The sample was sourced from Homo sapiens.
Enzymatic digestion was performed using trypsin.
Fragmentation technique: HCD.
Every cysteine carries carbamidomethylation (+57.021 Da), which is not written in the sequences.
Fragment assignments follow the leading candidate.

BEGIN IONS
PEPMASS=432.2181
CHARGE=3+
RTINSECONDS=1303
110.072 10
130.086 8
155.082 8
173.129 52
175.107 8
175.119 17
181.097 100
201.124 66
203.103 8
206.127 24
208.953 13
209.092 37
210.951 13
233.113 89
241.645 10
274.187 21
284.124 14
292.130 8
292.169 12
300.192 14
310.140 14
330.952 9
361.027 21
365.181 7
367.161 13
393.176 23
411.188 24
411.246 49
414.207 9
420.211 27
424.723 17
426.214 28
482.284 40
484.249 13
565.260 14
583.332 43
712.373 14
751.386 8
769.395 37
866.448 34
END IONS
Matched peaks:
175.119,y1 +R
274.187,y2 +V
411.246,y3 +H
206.127,y3(2+)
482.284,y4 +A
241.645,y4(2+)
583.332,y5 +T
292.169,y5(2+)
712.373,y6 +E
769.395,y7 +G
866.448,y8 +P
484.249,y9(2+) +T
751.386,y7-H2O
424.723,y8-H2O(2+)
209.092,b2-H2O
310.140,b3-H2O
411.188,b4-H2O
565.260,b6-H2O
426.214,precursor-H2O(3+)
155.082,int. PG
175.107,int. TT-CO
203.103,int. TT
284.124,int. PGE
110.072,Imm-H
Leading candidate: (+42.01)-SPTTPGETAHVR (confident)
Formula: C54H87N17O20; Calculated mass: 1293.6313 Da; Precursor error: +0.9 ppm; Explained intensity: 51%; Bonds covered: 9 of 11; Source protein: Carboxypeptidase A2 (CPA2, P48052); Order not fixed by the main ion series: S1-T3